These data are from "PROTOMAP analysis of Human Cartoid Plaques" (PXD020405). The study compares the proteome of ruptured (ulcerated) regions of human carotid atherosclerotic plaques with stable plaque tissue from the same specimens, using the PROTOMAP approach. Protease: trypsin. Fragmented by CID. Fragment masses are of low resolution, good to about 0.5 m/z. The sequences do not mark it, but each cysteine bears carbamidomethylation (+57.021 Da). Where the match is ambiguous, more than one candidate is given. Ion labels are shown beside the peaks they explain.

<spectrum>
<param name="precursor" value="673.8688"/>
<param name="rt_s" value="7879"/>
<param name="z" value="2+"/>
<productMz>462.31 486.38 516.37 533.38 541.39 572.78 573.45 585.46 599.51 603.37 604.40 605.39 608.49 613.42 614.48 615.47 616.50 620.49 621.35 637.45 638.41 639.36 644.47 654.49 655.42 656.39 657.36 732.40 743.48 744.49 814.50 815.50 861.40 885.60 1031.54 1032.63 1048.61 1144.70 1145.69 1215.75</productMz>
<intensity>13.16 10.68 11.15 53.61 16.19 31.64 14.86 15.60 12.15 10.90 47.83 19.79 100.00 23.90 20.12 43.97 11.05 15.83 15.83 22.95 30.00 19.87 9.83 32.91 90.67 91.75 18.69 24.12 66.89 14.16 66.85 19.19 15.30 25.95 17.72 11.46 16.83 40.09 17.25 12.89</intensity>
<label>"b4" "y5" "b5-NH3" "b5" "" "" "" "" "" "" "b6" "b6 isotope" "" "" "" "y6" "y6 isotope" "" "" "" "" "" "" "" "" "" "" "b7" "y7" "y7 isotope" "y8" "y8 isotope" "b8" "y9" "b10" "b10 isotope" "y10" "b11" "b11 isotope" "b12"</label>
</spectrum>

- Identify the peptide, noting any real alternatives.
  GLQYAAQEGLLAL (high)

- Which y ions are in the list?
  y5, y6, y7, y8, y9 and y10.

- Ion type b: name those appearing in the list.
  b4, b5, b6, b7, b8, b10, b11 and b12.